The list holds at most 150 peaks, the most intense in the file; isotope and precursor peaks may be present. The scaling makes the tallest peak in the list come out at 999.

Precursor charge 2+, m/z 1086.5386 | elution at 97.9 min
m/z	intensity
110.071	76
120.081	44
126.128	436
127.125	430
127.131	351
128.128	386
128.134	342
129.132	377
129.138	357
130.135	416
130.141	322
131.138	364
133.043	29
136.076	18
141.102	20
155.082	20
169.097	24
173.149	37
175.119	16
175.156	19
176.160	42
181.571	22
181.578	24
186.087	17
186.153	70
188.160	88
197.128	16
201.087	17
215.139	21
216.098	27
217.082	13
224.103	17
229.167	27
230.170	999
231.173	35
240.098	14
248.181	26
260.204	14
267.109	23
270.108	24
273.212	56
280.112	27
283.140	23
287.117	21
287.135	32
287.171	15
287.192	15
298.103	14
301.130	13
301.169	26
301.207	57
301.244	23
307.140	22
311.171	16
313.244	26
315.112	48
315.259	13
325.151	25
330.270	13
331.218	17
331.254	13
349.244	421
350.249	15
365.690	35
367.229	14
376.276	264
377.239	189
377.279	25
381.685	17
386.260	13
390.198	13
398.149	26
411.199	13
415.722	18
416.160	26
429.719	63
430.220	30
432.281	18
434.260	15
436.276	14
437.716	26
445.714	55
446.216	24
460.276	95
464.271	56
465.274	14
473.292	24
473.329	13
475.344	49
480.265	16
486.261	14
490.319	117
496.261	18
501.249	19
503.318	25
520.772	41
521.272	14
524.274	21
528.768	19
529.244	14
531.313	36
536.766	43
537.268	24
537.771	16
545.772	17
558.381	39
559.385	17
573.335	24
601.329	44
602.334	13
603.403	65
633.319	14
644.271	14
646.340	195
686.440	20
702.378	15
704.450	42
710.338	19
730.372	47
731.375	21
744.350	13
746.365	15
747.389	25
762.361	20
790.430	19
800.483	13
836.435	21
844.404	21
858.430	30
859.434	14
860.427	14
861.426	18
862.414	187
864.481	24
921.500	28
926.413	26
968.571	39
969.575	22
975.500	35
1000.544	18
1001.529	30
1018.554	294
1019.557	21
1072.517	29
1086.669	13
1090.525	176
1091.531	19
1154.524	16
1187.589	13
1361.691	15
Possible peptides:
1) (tmt)-FM(ox)ADTDLDPGC(cam)TLNK(tmt) | 99%
Elemental formula: C87[13C]8H152N20[15N]2O31S2
Precursor mass error: -0.8 ppm
Share of listed intensity explained: 75%
Bond coverage: 12 of 14
Protein: Threonine--tRNA ligase 1, cytoplasmic (Tars1, Q9D0R2)
Residues: 645-659
Protein's organism: Mus musculus
Precursor neutral mass: 2171.063 Da
Interpreted peaks:
m/z 120.081: imm(F)
m/z 126.128: tag reporter
m/z 127.125: tag reporter
m/z 127.131: tag reporter
m/z 128.128: tag reporter
m/z 128.134: tag reporter
m/z 129.132: tag reporter
m/z 129.138: tag reporter
m/z 130.135: tag reporter
m/z 130.141: tag reporter
m/z 131.138: tag reporter
m/z 133.043: imm(C(cam))
m/z 230.170: intact tag
m/z 231.173: intact tag isotope
m/z 270.108: int DPG
m/z 315.112: int PGC(cam)
m/z 349.244: a(1)
m/z 350.249: a(1) isotope
m/z 376.276: y(1)
m/z 377.239: b(1)
m/z 377.279: y(1) isotope
m/z 416.160: int PGC(cam)T
m/z 460.276: b(2)-CH4SO
m/z 473.292: y(2)-NH3
m/z 490.319: y(2)
m/z 524.274: b(2)
m/z 529.244: int PGC(cam)TL
m/z 531.313: b(3)-CH4SO
m/z 603.403: y(3)
m/z 646.340: b(4)-CH4SO
m/z 686.440: y(4)-H2O
m/z 704.450: y(4)
m/z 710.338: b(4)
m/z 747.389: b(5)-CH4SO
m/z 862.414: b(6)-CH4SO
m/z 864.481: y(5)
m/z 921.500: y(6)
m/z 926.413: b(6)
m/z 975.500: b(7)-CH4SO
m/z 1000.544: y(7)-H2O
m/z 1001.529: y(7)-NH3
m/z 1018.554: y(7)
m/z 1019.557: y(7) isotope
m/z 1090.525: b(8)-CH4SO
m/z 1091.531: b(8)-CH4SO isotope
m/z 1154.524: b(8)
m/z 1361.691: y(10)

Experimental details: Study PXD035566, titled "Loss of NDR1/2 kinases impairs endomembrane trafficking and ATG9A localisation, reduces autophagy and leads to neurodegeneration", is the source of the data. Taxonomy: Mus musculus. Recorded for this sample: strain: C57BL/6J background; material: hippocampus; time: postnatal day 20; extract: total proteome (phospho-enrichment flow-through), high-pH reversed-phase fraction; tmt mix: 5 control and 5 Ndr1/2 double knockout hippocampi; fraction: high-pH fraction 4. The proteins underwent trypsin digestion. Run on Orbitrap Eclipse, fragmented with HCD.